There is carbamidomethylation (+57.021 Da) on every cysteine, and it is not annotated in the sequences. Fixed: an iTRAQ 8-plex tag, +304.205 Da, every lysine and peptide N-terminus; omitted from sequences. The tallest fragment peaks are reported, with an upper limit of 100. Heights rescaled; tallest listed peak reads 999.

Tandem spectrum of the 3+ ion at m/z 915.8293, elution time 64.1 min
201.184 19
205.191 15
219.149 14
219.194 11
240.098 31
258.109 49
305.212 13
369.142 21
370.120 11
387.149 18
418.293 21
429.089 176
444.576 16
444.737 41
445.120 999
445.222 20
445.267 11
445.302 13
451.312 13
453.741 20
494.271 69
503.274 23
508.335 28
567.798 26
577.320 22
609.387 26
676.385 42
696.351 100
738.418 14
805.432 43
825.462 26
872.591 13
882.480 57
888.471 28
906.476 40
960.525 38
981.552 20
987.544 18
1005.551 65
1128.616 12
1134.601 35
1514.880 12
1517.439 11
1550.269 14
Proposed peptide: NSAVETVEQELLFVGSETGK
Match confidence: very high
Formula: C106[13C]14H197N29[15N]2O41; Calculated mass: 2744.4694 Da; Error: -1.2 ppm; Explained intensity: 23%; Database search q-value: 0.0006
Annotated peaks: y1 +K (451.312), y2 +G (508.335), y3 +T (609.387), y4 +E (738.418), y5 +S (825.462), y6 +G (882.480), y7 +V (981.552), y8 +F (1128.616), b3 +NSA (577.320), b4 +V (676.385), b5 +E (805.432), b6 +T (906.476), b7 +V (1005.551), b8 +E (1134.601), b6-18 (888.471), b7-18 (987.544), int. EQE-18 (369.142), int. EQE (387.149), cleaved tag (305.212)

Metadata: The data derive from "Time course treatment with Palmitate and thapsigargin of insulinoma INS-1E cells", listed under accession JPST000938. The biological source of the sample is Rattus rattus. Experimental condition: material: INS-1E insulinoma cells; strain: INS-1E. Proteins were proteolysed with trypsin. Spectra were recorded on LTQ Orbitrap Velos using HCD fragmentation.